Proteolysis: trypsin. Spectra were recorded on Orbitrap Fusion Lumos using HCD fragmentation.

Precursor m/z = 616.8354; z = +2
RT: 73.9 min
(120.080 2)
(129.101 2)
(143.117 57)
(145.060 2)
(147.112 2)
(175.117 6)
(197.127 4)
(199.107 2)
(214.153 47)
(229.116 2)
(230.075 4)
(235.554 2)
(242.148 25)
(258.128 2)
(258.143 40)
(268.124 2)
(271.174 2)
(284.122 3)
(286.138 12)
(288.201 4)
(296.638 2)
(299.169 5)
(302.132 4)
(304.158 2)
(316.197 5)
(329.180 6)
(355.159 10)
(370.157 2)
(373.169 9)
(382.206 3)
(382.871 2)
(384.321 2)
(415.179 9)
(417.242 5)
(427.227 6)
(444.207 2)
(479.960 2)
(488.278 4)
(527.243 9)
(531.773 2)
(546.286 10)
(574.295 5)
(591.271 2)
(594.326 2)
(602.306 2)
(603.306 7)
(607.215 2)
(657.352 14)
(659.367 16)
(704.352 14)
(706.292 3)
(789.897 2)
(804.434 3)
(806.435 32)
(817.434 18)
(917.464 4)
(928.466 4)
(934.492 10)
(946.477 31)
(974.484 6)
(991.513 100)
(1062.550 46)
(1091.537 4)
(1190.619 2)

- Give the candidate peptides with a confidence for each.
    [+57.0215]-LAGQFLEELR | very likely, 85%

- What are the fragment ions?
  991.51: y8, 143.12: a1, 214.15: a2, 1062.55: y9, 806.44: y6, 242.15: b2, 659.37: y5, 546.29: y4, 934.49: y7, 427.23: b4, 175.12: y1, 974.48: y8-NH3, 574.30: b5, 299.17: b3, 417.24: y3, 288.20: y2, 917.46: y7-NH3, 271.17: a3, 531.77: y9 2+, 120.08: F immonium